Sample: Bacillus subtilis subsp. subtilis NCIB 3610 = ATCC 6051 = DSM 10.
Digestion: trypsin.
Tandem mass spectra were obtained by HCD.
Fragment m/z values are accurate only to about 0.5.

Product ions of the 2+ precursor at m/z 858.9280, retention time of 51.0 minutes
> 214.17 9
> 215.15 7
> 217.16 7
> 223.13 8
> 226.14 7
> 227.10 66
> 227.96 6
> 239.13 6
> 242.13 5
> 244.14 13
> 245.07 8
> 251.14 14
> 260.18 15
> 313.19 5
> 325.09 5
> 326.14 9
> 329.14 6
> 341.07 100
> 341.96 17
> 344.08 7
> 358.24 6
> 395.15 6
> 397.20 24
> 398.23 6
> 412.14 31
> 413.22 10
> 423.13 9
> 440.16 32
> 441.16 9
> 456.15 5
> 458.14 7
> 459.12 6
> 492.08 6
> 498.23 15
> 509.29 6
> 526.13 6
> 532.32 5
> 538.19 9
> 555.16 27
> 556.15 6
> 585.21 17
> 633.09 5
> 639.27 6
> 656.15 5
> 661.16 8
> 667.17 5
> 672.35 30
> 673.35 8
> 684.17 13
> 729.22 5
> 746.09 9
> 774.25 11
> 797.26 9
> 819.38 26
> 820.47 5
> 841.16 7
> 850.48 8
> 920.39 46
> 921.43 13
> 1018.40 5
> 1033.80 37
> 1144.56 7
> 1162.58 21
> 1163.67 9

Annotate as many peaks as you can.
341.07 (b3), 227.10 (b2), 920.39 (y8), 440.16 (b4), 412.14 (a4), 672.35 (y6), 555.16 (b5), 819.38 (y7), 397.20 (y3), 1162.58 (y10), 585.21 (y5), 498.23 (y4), 260.18 (y2), 684.17 (b6), 921.43 (y8 isotope), 441.16 (b4 isotope), 797.26 (b7), 746.09 (y13++), 1163.67 (y10 isotope), 423.13 (b4-NH3), 538.19 (b5-NH3), 673.35 (y6 isotope), 1144.56 (y10-H2O), 639.27 (y11++), 398.23 (y3 isotope), 556.15 (b5 isotope), 242.13 (y2-H2O), 313.19 (a3), 656.15 (a6), 820.47 (y7 isotope), 667.17 (b6-NH3)

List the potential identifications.
PENVDELTFSSTHLK
Confidence: high

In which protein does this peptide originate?
Quinol oxidase subunit 2 (qoxA, P34957), residues 259 to 273.

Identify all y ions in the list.
y2, y3, y4, y5, y6, y7, y8, y10, y11 and y13.

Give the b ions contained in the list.
b2, b3, b4, b5, b6 and b7.